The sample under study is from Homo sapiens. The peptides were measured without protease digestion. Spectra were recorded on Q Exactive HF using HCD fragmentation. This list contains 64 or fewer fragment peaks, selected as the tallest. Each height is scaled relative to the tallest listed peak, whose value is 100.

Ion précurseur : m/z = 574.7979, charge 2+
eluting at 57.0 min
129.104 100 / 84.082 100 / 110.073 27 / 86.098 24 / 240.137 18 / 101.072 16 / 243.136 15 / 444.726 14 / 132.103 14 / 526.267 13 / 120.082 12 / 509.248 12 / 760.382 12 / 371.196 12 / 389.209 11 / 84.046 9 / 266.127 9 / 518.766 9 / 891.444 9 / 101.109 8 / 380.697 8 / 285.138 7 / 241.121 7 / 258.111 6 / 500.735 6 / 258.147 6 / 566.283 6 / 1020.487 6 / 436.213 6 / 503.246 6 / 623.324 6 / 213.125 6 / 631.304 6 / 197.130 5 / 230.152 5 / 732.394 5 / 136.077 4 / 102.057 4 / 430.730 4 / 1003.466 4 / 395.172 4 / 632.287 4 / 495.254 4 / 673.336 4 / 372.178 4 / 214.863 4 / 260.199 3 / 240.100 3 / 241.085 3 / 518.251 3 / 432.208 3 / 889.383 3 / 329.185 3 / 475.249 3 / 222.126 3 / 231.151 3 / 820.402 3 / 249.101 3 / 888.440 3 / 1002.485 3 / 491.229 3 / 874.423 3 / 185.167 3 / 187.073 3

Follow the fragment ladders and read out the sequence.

Since the precursor at m/z 574.7979 has charge 2+, its neutral mass is 1147.581 Da.

For the y series, read from the C-terminus and start from water plus a proton (19.018):
y1 132.103: +113.085 = L/I
y3 389.209: +257.106 = possibly A + W, or E + Q (order not shown)
y4 526.267: +137.058 = H
y5 673.336: +147.069 = F
y6 820.402: +147.066 = F
y7 891.444: +71.042 = A
y8 1020.487: +129.043 = E
Going from the last y ion to the whole peptide (MH+): 128.10 = K

In the b series, reading runs from the N-terminus and begins at a proton (1.007):
b2 258.147: +257.140 = possibly E + K, or R + T (order not shown)
b3 329.185: +71.038 = A
b5 623.324: +294.139 = a gap consistent with F + F
b6 760.382: +137.058 = H
b7 888.440: +128.058 = Q
Last b ion to whole peptide (MH+, less water): 242.14 = possibly E + L/I, or K + N (order not shown)

From b 888.440, y 132.103 and the neutral mass: 129.05 = E

Matched peptide: KEAFFHQEL. Calculated mass: 1147.566 Da. The ladders do not distinguish L from I.

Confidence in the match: very high
Fragment assignments: {"84.082": "Imm-K-NH3", "110.073": "Imm-H", "86.098": "Imm-L/I", "240.137": "b2-H2O", "101.072": "Imm-Q", "243.136": "y2-H2O", "444.726": "b7^2+", "132.103": "y1", "526.267": "y4", "120.082": "Imm-F", "509.248": "b8^2+", "760.382": "b6", "371.196": "y3-H2O", "389.209": "y3", "84.046": "Imm-E-H2O", "266.127": "int(HQ)", "891.444": "y7", "101.109": "a1", "380.697": "b6^2+", "285.138": "int(FH)", "241.121": "b2-NH3", "258.111": "int(QE)", "500.735": "b8-NH3^2+", "258.147": "b2", "566.283": "parent-NH3^2+", "1020.487": "y8", "436.213": "b7-NH3^2+", "503.246": "int(AFFH)", "623.324": "b5", "230.152": "a2", "732.394": "a6", "102.057": "Imm-E", "1003.466": "y8-NH3", "395.172": "int(HQE)", "673.336": "y5", "372.178": "y3-NH3", "240.100": "int(QE-H2O)", "432.208": "int(FFH)", "329.185": "b3", "820.402": "y6", "888.440": "b7", "1002.485": "y8-H2O", "874.423": "y7-NH3"}